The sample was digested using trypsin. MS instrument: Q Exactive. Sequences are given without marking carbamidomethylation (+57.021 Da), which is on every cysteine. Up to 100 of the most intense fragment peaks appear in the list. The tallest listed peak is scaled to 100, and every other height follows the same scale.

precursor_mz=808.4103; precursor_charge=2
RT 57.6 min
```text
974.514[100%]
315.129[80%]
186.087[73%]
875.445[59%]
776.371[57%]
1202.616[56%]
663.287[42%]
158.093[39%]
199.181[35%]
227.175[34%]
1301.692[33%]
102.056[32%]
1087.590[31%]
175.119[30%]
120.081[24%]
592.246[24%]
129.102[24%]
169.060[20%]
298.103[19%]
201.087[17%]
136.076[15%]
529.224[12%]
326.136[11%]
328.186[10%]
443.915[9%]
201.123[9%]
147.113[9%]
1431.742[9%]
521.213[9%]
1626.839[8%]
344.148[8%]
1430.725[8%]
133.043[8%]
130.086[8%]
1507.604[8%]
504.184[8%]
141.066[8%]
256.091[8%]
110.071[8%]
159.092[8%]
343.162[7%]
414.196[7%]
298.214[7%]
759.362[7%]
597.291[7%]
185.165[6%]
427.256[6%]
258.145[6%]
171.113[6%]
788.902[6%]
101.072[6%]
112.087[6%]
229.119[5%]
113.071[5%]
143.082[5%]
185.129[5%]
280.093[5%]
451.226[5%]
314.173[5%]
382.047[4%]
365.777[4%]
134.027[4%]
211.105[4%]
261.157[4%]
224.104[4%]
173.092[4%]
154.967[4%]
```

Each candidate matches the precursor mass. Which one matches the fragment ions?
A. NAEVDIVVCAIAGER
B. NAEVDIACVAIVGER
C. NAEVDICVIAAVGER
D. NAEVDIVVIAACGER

Result: D, NAEVDIVVIAACGER.

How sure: 99%
Fragment matches: imm(E) 102.056 | imm(R-NH3) 112.087 | imm(C(cam)) 133.043 | internal AA 143.082 | a2 158.093 | b2-NH3 169.060 | internal AE-CO 173.092 | y1 175.119 | internal IA 185.129 | b2 186.087 | internal AE 201.087 | internal EV-CO 201.123 | internal EV 229.119 | b3-NH3 298.103 | b3 315.129 | internal VDI 328.186 | b4 414.196 | internal VDIV 427.256 | y4-NH3 504.184 | y4 521.213 | b5 529.224 | y5 592.246 | y6 663.287 | y7 776.371 | y8 875.445 | y9 974.514 | y10 1087.590 | y11 1202.616 | y12 1301.692 | y13 1430.725